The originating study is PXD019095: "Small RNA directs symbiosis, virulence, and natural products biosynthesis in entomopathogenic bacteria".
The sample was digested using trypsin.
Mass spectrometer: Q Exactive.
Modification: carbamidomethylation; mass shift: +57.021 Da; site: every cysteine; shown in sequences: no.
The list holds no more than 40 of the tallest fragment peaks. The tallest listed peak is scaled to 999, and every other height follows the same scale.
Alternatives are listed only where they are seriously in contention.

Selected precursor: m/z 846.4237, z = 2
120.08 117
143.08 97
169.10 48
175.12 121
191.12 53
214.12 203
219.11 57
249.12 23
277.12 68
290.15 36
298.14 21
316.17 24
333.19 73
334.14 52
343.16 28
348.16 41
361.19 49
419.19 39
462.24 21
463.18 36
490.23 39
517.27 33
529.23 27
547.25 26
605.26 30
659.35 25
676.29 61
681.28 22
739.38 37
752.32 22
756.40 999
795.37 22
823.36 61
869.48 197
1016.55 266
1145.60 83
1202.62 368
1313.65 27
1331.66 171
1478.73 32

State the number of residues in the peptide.
16 residues.

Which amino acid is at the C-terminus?
Arginine, R.

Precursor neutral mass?
M = (m/z − 1.00728) × 2 = 1690.833 Da.

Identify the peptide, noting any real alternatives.
AAAFEGEFIPAANIDR - 99%

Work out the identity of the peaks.
756.40 is y7+ | 1202.62 is y11+ | 1016.55 is y9+ | 214.12 is b3+ | 869.48 is y8+ | 1331.66 is y12+ | 175.12 is y1+ | 120.08 is imm(F) | 143.08 is b2+ | 1145.60 is y10+ | 333.19 is a4+ | 277.12 is internal FE | 823.36 is b8+ | 676.29 is b7+ | 219.11 is internal AF | 191.12 is internal AF-CO | 334.14 is internal FEG | 361.19 is b4+ | 169.10 is internal PA | 348.16 is internal AFE | 419.19 is internal AAFE | 490.23 is b5+ | 739.38 is y7-NH3+ | 463.18 is internal FEGE | 290.15 is y2+ | 517.27 is y4+ | 1478.73 is y13+ | 343.16 is internal NID | 1313.65 is y12-H2O+ | 547.25 is b6+ | 659.35 is y6+ | 249.12 is internal FE-CO | 795.37 is a8+ | 462.24 is a5+

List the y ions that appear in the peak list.
y1, y2, y4, y6, y7, y8, y9, y10, y11, y12 and y13.

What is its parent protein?
Large ribosomal subunit protein uL10 (rplJ, Q7N9A6), residues 110 to 125.

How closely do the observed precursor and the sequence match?
The theoretical m/z is 846.4230, which gives an error of +0.8 ppm.

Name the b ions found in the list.
b2, b3, b4, b5, b6, b7 and b8.